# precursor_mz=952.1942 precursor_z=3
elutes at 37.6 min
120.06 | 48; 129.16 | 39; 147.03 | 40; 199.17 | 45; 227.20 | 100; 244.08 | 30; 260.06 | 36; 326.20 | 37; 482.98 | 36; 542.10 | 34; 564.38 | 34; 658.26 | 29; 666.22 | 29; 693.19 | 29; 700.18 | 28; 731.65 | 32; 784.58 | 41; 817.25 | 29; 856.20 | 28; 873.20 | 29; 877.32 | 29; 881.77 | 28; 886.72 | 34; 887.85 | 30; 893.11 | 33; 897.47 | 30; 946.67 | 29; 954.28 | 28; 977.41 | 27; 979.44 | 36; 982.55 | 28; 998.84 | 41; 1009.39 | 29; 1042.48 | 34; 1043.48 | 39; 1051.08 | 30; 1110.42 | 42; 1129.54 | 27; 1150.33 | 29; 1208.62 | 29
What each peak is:
m/z 147.03: y1
m/z 260.06: y2
m/z 873.20: y15++
m/z 1051.08: y18++
m/z 1208.62: y21++
m/z 227.20: b2
m/z 326.20: b3
m/z 1110.42: b10
m/z 1009.39: b18++
m/z 129.16: y1-H2O
m/z 979.44: b9-H2O
m/z 199.17: a2
m/z 120.06: immonium F
Proposed peptides: {"ILVLDEADKLLSLDFQGM[Oxidation]LDHVILK": "90%"}
Mods: oxidation on M18 | Molecular formula: C130H216N30O39S | Calculated mass: 2853.5562 Da | Precursor mass error: +1.6 ppm | Matched intensity: 39% | Protein: ATP-dependent RNA helicase me31b (me31B, P23128) | Position in protein: 203-227 | Protein's organism: Drosophila melanogaster | Order taken from the database: D5-A7, D8-L10, L11-M18, L19-I23

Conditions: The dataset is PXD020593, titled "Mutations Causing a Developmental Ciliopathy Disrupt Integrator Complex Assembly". Species listed for the study: Drosophila melanogaster and Homo sapiens. Conditions of this sample: strain: S2. enzyme=trypsin. The instrument used was Orbitrap Fusion. Fragment tolerance: 0.5 m/z.